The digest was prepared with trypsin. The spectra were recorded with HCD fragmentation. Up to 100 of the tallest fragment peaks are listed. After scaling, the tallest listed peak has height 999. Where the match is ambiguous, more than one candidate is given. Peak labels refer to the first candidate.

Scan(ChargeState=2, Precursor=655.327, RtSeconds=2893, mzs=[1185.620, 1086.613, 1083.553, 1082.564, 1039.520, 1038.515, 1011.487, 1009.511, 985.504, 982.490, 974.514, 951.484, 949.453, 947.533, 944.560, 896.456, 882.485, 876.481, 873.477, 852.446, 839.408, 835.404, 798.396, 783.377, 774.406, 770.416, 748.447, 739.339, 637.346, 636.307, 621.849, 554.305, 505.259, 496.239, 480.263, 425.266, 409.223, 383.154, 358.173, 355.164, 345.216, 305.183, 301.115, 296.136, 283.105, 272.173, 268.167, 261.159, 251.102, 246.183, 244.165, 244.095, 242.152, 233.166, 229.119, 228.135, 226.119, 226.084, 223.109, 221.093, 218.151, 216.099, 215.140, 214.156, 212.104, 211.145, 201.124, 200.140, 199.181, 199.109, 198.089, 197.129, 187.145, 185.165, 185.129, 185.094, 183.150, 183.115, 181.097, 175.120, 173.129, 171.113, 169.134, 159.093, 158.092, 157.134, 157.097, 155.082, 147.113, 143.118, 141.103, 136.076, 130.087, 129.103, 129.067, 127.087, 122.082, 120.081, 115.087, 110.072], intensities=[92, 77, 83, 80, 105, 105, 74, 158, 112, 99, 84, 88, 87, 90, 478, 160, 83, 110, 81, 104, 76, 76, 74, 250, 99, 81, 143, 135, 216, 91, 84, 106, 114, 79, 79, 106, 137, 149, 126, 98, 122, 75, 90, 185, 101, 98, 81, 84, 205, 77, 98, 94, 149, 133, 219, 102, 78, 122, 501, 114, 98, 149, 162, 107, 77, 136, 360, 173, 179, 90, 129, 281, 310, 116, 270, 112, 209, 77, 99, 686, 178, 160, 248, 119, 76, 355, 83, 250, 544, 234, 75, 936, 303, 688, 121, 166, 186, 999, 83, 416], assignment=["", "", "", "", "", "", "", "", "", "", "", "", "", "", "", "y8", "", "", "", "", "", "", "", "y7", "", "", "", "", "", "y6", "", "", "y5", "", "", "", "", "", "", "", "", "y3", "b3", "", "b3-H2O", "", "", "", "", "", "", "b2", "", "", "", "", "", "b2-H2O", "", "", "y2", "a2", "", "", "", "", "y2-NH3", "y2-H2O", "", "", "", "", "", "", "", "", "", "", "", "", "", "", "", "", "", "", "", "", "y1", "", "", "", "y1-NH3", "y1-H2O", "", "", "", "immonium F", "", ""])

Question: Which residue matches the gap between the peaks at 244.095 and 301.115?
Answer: Gap: 57.020 | Match: glycine (G) | Residue mass: 57.021

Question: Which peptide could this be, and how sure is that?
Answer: {"ENGLIFMEASAK": "99%"}

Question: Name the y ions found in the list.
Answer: y1, y2, y3, y5, y6, y7 and y8.

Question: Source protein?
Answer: Uncharacterized protein (CAMPLR22A2D_LOCUS3328, A0A7H4LJC7), residues 140 to 151; it is shared, with other genes numbering 1.